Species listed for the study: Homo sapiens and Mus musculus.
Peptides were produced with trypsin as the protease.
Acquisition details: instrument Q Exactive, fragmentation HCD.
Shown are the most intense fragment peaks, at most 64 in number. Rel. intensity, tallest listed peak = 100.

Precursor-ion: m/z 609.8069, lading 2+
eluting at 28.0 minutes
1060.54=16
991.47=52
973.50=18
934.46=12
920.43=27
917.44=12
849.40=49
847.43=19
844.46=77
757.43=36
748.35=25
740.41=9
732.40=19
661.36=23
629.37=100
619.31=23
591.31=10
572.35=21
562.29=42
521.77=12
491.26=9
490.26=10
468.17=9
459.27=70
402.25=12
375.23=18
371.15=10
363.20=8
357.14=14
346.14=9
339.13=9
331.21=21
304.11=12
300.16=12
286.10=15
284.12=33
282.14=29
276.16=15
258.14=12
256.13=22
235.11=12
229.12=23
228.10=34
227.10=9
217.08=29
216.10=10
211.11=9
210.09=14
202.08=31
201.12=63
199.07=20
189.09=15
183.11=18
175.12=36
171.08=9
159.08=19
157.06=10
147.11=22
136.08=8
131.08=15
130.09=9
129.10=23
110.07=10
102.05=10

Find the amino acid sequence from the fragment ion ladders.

The neutral mass calculated from the precursor m/z 609.8069 and charge 2+ is 1217.599 Da.

Here is the y series, read from the C-terminus and starting from water plus a proton (19.018):
y1 175.12: +156.10 = R
y 331.21: +156.09 = tentatively R, or G + V, order unknown
y 402.25: +71.04 = A
y 459.27: +57.02 = G
y 572.35: +113.08 = L/I
y 629.37: +57.02 = G
y 757.43: +128.06 = Q
y 844.46: +87.03 = S
y 973.50: +129.04 = E
y 1060.54: +87.04 = S
Gap between the last y ion and the whole peptide (MH+): 158.07 = tentatively A + S, or G + T, order unknown

That gives [158.07 Da]SESQGLGA[156.09 Da]R; these steps do not settle the rest. L = Leu or Ile.

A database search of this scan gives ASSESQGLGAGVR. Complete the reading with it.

AS accounts for the 158.07 gap (calc. 158.069).
GV accounts for the 156.09 gap (calc. 156.090).
Calculated mass 1217.600 Da; observed 1217.599 Da.

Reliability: 99%
Annotated peaks:
629.37: y7
844.46: y9
459.27: y5
175.12: y1
757.43: y8
228.10: b3-H2O
331.21: y3
572.35: y6
159.08: b2
973.50: y10
1060.54: y11
286.10: internal SSE-H2O
131.08: a2
357.14: b4-H2O
521.77: y11-H2O(2+)
304.11: internal SSE
402.25: y4
102.05: immonium E
740.41: y8-NH3
Probably co-isolated: EVAATEEDVTR, 2+, precursor 610.29. Ions: b2 229.12, b3 300.16, y4 490.26, y5 619.31, y6 748.35, y7 849.40, y8 920.43, y9 991.47